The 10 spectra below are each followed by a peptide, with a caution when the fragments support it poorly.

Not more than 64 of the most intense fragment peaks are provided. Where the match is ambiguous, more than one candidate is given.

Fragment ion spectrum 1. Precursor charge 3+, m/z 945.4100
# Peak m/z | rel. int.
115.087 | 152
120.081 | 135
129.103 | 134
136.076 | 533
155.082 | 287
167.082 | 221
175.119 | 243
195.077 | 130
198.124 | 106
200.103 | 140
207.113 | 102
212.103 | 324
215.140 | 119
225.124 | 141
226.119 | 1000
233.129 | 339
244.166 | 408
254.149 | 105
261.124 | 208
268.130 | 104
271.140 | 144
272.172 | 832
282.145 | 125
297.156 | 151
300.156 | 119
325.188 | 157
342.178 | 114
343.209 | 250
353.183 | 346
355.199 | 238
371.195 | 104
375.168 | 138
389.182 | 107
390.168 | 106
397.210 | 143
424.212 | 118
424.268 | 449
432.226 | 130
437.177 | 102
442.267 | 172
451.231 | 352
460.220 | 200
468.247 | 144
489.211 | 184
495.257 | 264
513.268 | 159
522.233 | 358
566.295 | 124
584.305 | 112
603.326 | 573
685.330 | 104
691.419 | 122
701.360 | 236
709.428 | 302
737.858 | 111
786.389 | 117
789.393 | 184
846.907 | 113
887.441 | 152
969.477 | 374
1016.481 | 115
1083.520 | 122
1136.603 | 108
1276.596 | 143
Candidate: YAPGAPQPSTPNYNPYETNS[Phospho]PYAPR as its M+2 isotope
Posterior probability: 0.55
Other candidates: YAPGAPQPSTPNYN[Deamidated]PYET[Phospho]NSPYAPR as its M+1 isotope [0.15]; YAPGAPQPSTPN[Deamidated]YNPYET[Phospho]NSPYAPR as its M+1 isotope [0.15]
Identified fragments for the leading candidate: 175.119: y1; 272.172: y2; 343.209: y3; 603.326: y5; 389.182: b4; 460.220: b5; 685.330: b7; 786.389: y7-H3PO4; 887.441: y8-H3PO4; 1016.481: y9-H3PO4; 1276.596: y11-H3PO4; 207.113: a2; 432.226: a5; 226.119: internal APG; 297.156: internal APQ; 375.168: internal PNY; 390.168: internal PYE; 451.231: internal PGAPQ; 489.211: internal PNYN; 136.076: Y immonium

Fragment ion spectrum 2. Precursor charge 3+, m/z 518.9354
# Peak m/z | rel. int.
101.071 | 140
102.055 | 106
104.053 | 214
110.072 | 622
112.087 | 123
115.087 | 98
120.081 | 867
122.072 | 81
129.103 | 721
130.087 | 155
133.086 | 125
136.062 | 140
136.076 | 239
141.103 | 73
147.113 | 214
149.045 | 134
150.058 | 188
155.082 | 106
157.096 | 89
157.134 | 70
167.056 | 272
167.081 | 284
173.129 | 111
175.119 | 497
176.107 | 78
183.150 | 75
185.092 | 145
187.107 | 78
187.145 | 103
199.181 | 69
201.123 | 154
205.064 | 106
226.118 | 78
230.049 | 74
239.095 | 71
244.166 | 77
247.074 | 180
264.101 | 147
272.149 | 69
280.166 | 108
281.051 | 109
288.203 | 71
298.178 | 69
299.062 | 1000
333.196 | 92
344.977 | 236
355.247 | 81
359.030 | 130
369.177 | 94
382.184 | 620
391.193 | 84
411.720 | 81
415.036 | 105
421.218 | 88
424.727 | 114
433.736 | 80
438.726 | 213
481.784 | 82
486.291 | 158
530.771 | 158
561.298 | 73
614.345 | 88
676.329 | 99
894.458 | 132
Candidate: RRSSIT[Phospho]IPSLVNM as its M+1 isotope
Posterior probability: 0.15
Other candidates: RRSS[Phospho]ITIPSLVNM as its M+1 isotope [0.05]; RRS[Phospho]SITIPSLVNM as its M+1 isotope [0.05]
These differ only in where the modification sits.
Identified fragments for the leading candidate: 150.058: y1; 264.101: y2; 391.193: b6++; 894.458: b7; 247.074: y2-NH3; 382.184: b6-H2O++; 438.726: b7-H2O++; 530.771: b9-H2O++; 104.053: M immonium; 112.087: R-NH3 immonium

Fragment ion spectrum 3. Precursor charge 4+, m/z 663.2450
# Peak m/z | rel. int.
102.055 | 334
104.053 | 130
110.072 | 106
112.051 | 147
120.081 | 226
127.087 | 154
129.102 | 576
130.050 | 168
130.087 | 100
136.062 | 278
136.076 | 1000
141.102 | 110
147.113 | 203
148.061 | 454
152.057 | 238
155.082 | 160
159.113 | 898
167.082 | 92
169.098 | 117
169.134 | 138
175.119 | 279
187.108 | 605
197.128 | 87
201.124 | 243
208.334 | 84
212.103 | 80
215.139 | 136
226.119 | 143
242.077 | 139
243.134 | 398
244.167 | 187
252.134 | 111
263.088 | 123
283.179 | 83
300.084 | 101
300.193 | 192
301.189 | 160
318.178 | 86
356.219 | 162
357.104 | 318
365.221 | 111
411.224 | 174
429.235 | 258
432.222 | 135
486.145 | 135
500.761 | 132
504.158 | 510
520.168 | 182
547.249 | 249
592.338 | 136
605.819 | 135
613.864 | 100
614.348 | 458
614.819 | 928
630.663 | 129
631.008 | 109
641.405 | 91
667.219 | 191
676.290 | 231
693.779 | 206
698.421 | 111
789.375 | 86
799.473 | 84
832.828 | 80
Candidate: GPGVHHNFDDS[Phospho]DS[Phospho]GYDLEDNGNK as its M+1 isotope
Posterior probability: 0.45
Other candidates: GPGVHHNFDDS[Phospho]DSGY[Phospho]DLEDNGNK as its M+1 isotope [0.20]; GPGVHHNFDDSDS[Phospho]GY[Phospho]DLEDNGNK as its M+1 isotope [0.20]
These differ only in where the modification sits.
Identified fragments for the leading candidate: 147.113: y1; 318.178: y3; 432.222: y4; 547.249: y5; 676.290: y6; 789.375: y7; 155.082: b2; 212.103: b3; 129.102: y1-H2O; 130.087: y1-NH3; 127.087: a2; 102.055: E immonium; 110.072: H immonium; 120.081: F immonium; 136.076: Y immonium

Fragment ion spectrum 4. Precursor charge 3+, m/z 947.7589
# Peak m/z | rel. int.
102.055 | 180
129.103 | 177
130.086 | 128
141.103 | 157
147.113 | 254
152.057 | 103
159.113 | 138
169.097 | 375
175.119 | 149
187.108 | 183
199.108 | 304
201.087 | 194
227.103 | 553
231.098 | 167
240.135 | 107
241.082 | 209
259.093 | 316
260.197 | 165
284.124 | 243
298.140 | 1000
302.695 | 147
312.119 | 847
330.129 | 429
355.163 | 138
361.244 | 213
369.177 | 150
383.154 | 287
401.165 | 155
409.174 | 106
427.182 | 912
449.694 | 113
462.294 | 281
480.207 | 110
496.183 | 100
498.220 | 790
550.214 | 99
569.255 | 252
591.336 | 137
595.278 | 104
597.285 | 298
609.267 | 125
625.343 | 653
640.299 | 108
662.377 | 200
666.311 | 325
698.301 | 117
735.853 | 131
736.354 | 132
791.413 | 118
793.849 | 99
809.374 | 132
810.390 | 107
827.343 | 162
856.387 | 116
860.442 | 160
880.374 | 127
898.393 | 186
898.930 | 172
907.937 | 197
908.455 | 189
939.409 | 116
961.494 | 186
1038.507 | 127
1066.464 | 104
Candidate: EEAAPAEEAVSVAPEAETTS[Phospho]EAETTLK as its M+1 isotope
Posterior probability: 0.85
Other candidates: EEAAPAEEAVSVAPEAETT[Phospho]SEAETTLK as its M+1 isotope [0.10]
These differ only in where the modification sits.
Formula: C115H187N28O53P; Cleavages seen: 16 of 26; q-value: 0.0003
Identified fragments for the leading candidate: 147.113: y1; 260.197: y2; 361.244: y3; 462.294: y4; 591.336: y5; 662.377: y6; 791.413: y7; 793.849: y14++; 259.093: b2; 330.129: b3; 401.165: b4; 498.220: b5; 569.255: b6; 698.301: b7; 827.343: b8; 898.393: b9; 129.103: y1-H2O; 130.086: y1-NH3; 860.442: y8-H3PO4; 961.494: y9-H3PO4; 241.082: b2-H2O; 312.119: b3-H2O; 383.154: b4-H2O; 480.207: b5-H2O; 880.374: b9-H2O; 1066.464: b11-H2O; 102.055: a1; 231.098: a2; 141.103: internal AP-CO; 159.113: internal VS-CO; 169.097: internal AP; 187.108: internal VS; 199.108: internal PE-CO; 201.087: internal EA; 227.103: internal PE; 240.135: internal AAP; 298.140: internal PAE; 369.177: internal EAAP; 427.182: internal PAEE; 597.285: internal PAEEAV

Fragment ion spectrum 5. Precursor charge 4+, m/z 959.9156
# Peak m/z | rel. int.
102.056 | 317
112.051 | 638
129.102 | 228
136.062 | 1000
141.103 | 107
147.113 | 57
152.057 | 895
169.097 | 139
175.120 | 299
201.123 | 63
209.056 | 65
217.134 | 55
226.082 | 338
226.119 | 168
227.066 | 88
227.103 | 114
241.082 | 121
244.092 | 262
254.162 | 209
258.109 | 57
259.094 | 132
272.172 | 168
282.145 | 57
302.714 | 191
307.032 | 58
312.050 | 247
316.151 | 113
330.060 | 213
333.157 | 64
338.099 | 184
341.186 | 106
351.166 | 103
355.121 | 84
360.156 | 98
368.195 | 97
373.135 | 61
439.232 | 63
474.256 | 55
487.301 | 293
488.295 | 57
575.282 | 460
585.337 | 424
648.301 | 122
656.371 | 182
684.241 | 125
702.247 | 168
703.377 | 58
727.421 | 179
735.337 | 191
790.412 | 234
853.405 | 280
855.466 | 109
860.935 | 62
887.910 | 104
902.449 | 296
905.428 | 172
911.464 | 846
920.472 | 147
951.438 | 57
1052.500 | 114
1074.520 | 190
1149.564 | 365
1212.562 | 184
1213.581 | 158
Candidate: LSVDET[Phospho]KPAPAAANGNDSDAESGDEEAEEGAAAPAAGAAK as its M+2 isotope
Posterior probability: 0.20
Other candidates: LSVDETKPAPAAAN[Deamidated]GNDS[Phospho]DAESGDEEAEEGAAAPAAGAAK as its M+1 isotope [0.20]; LS[Phospho]VDETKPAPAAANGNDSDAESGDEEAEEGAAAPAAGAAK as its M+2 isotope [0.05]; LSVDETKPAPAAANGNDS[Phospho]DAESGDEEAEEGAAAPAAGAAK as its M+2 isotope [0.05]
Identified fragments for the leading candidate: 147.113: y1; 585.337: y7; 656.371: y8; 727.421: y9; 855.466: y11; 951.438: y21++; 201.123: b2; 129.102: y1-H2O; 102.056: E immonium

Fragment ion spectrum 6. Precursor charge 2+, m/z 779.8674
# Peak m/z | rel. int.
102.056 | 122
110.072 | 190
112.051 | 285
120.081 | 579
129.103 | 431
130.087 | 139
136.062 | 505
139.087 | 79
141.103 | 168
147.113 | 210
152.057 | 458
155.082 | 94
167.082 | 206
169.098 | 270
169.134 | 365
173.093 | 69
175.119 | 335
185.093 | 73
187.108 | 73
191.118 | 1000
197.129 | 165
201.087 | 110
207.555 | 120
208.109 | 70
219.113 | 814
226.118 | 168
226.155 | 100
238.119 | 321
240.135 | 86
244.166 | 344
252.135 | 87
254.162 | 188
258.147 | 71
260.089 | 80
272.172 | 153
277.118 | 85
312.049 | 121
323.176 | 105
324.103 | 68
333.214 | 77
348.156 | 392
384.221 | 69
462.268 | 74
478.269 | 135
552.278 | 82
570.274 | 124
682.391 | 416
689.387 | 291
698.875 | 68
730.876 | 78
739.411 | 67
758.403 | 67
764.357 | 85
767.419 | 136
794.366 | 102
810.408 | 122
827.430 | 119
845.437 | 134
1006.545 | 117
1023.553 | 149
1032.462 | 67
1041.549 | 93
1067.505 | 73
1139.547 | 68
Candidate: AFEAPVSS[Phospho]PSTASVK as its M+1 isotope
Posterior probability: 0.70
Other candidates: AFEAPVS[Phospho]SPSTASVK as its M+1 isotope [0.15]
These differ only in where the modification sits.
Identified fragments for the leading candidate: 147.113: y1; 333.214: y3; 689.387: y7; 1139.547: y11; 570.274: y11++; 219.113: b2; 348.156: b3; 129.103: y1-H2O; 130.087: y1-NH3; 758.403: y8-H3PO4; 845.437: y9-H3PO4; 191.118: a2; 240.135: internal ASV-H2O; 258.147: internal ASV; 102.056: E immonium; 120.081: F immonium

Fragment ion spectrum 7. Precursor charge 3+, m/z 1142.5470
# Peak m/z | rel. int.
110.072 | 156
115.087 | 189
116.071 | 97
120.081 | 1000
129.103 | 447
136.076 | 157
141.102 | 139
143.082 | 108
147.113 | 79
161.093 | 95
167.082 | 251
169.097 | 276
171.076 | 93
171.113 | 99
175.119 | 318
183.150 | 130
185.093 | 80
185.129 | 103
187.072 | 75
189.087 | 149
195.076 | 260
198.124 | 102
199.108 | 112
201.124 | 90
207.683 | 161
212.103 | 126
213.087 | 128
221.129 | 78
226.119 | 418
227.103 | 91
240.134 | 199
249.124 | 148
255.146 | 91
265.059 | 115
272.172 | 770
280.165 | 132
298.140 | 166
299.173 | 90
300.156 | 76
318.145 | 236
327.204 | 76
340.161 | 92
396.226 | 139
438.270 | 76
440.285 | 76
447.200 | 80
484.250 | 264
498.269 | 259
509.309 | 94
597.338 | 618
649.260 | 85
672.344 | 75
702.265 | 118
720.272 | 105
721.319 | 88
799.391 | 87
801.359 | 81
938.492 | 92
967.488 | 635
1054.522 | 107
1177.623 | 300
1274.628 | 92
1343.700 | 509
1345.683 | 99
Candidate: STFTDDAVVEALKS[Phospho]PTKIPS[Phospho]PLPASDVPEPR as its M+1 isotope
Posterior probability: 0.65
Other candidates: STFT[Phospho]DDAVVEALKSPTKIPS[Phospho]PLPASDVPEPR as its M+1 isotope [0.10]; STFTDDAVVEALKSPT[Phospho]KIPS[Phospho]PLPASDVPEPR as its M+1 isotope [0.10]
These differ only in where the modification sits.
Identified fragments for the leading candidate: 175.119: y1; 272.172: y2; 498.269: y4; 597.338: y5; 299.173: y5++; 799.391: y7; 967.488: y9; 484.250: y9++; 1177.623: y11; 189.087: b2; 255.146: y2-NH3; 1343.700: y13-H3PO4; 672.344: y13-H3PO4++; 171.076: b2-H2O; 318.145: b3-H2O; 161.093: a2; 141.102: internal PA-CO; 169.097: internal PA; 171.113: internal AV; 185.129: internal AL; 187.072: internal DA; 199.108: internal PT; 221.129: internal TF-CO; 227.103: internal PE; 249.124: internal TF; 265.059: internal S[Phospho]P; 300.156: internal VEA; 327.204: internal PTK; 440.285: internal PTKI; 120.081: F immonium

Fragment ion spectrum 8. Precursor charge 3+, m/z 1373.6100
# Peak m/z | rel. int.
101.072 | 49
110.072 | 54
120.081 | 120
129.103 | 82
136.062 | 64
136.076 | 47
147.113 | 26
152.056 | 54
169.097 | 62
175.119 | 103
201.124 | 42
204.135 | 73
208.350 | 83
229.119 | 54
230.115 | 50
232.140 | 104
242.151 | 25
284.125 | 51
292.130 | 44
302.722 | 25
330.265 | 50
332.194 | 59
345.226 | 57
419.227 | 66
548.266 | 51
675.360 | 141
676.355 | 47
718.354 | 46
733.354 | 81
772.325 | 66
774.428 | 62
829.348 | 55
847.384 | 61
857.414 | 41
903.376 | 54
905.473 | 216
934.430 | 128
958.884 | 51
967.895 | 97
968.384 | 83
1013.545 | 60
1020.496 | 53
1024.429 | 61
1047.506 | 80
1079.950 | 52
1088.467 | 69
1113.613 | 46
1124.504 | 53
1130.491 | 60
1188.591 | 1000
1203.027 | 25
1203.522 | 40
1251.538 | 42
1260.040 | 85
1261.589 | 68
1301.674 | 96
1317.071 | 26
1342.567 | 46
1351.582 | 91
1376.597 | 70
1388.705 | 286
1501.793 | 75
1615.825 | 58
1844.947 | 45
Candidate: SDS[Phospho]DAASRGPPTHDENGEEIQTQNISIPADMVGC[Carbamidomethyl]IIGR as its M+1 isotope
Posterior probability: 0.40
Other candidates: S[Phospho]DSDAASRGPPTHDENGEEIQTQNISIPADMVGC[Carbamidomethyl]IIGR as its M+1 isotope [0.30]; SDSDAAS[Phospho]RGPPTHDENGEEIQTQNISIPADMVGC[Carbamidomethyl]IIGR as its M+1 isotope [0.25]
These differ only in where the modification sits.
Identified fragments for the leading candidate: 175.119: y1; 232.140: y2; 345.226: y3; 675.360: y6; 774.428: y7; 905.473: y8; 1020.496: y9; 1188.591: y11; 1301.674: y12; 1388.705: y13; 1501.793: y14; 1615.825: y15; 1844.947: y17; 772.325: b8-H3PO4; 829.348: b9-H3PO4; 1124.504: b12-H3PO4; 1376.597: b14-H3PO4; 903.376: b18-H3PO4++; 967.895: b19-H3PO4++; 1024.429: b20-H3PO4++; 1088.467: b21-H3PO4++; 1203.027: b23-H3PO4++; 1260.040: b24-H3PO4++; 169.097: internal PA; 201.124: internal IS; 230.115: internal QT; 242.151: internal IQ; 284.125: internal PAD; 101.072: Q immonium; 110.072: H immonium; 1203.522: b23-H3PO4++ isotope

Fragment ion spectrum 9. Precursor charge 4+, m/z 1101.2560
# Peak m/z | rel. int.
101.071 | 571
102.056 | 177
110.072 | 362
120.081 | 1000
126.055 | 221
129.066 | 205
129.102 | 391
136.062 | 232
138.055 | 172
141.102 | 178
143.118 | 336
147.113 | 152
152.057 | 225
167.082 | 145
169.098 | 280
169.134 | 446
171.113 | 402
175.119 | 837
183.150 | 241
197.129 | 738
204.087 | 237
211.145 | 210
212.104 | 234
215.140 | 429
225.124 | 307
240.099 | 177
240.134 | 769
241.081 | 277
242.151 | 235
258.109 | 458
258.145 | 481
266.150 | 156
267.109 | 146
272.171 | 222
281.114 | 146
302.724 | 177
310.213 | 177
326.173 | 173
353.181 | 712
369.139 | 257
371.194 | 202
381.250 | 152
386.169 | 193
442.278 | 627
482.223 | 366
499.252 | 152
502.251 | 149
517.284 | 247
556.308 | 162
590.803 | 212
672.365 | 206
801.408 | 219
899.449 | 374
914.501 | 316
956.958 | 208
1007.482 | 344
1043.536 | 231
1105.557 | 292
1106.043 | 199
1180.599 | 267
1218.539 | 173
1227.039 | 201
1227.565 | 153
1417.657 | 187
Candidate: ELQEQLQMGGAIHET[Phospho]SGSQSPVTN[Deamidated]GGFNLEHELETEPAVR as its M+1 isotope
Posterior probability: 0.90
Other candidates: none in contention
Formula: C182H287N52O71PS; Cleavages seen: 12 of 39
Identified fragments: 175.119: y1; 442.278: y4; 672.365: y6; 801.408: y7; 914.501: y8; 1043.536: y9; 1180.599: y10; 590.803: y10++; 899.449: y16++; 956.958: y17++; 1007.482: y18++; 1105.557: y20++; 371.194: b3; 225.124: b2-H2O; 353.181: b3-H2O; 482.223: b4-H2O; 102.056: a1; 215.140: a2; 129.066: internal GA; 141.102: internal PA-CO; 143.118: internal AV-CO; 169.098: internal PA; 169.134: internal PV-CO; 171.113: internal AV; 197.129: internal PV; 240.099: internal QE-H2O; 242.151: internal LQ; 258.109: internal QE; 267.109: internal HE; 386.169: internal QEQ; 499.252: internal LQEQ; 101.071: Q immonium; 110.072: H immonium; 120.081: F immonium

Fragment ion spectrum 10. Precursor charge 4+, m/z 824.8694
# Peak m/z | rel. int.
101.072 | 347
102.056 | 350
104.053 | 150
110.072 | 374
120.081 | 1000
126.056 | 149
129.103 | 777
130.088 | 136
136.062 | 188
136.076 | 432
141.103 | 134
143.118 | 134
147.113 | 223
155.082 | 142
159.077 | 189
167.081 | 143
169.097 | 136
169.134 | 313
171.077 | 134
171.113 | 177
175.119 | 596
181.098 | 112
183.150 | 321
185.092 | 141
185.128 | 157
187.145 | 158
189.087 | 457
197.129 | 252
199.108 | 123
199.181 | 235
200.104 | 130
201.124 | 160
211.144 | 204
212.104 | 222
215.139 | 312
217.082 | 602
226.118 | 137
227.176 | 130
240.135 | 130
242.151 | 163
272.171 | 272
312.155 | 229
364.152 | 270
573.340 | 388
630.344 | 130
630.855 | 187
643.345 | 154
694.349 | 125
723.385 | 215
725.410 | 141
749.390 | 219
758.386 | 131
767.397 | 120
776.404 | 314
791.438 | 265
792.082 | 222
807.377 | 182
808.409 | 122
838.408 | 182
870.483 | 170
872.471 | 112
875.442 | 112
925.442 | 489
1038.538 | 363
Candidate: SEFMKELEGDEAGTGTPVDT[Phospho]SSVTSSPSNKK as its M+1 isotope
Posterior probability: 0.15
Other candidates: SEFMKELEGDEAGTGTPVDTS[Phospho]SVTSSPSNKK as its M+1 isotope [0.10]; SEFMKELEGDEAGTGTPVDTSS[Phospho]VTSSPSNKK as its M+1 isotope [0.10]; SEFMKELEGDEAGTGTPVDTSSVTSS[Phospho]PSNKK as its M+1 isotope [0.10]
These differ only in where the modification sits.
Identified fragments for the leading candidate: 147.113: y1; 573.340: y5; 807.377: y15++; 217.082: b2; 364.152: b3; 129.103: y1-H2O; 130.088: y1-NH3; 643.345: y6-NH3; 758.386: y15-H3PO4++; 189.087: a2; 312.155: internal PVD; 102.056: E immonium; 104.053: M immonium; 120.081: F immonium

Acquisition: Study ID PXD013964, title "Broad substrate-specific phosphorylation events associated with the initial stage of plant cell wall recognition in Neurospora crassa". Biological source: Neurospora crassa. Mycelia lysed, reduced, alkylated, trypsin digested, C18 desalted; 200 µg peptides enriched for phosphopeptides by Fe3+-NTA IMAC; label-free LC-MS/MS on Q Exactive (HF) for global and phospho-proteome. Proteins were subjected to digestion with trypsin.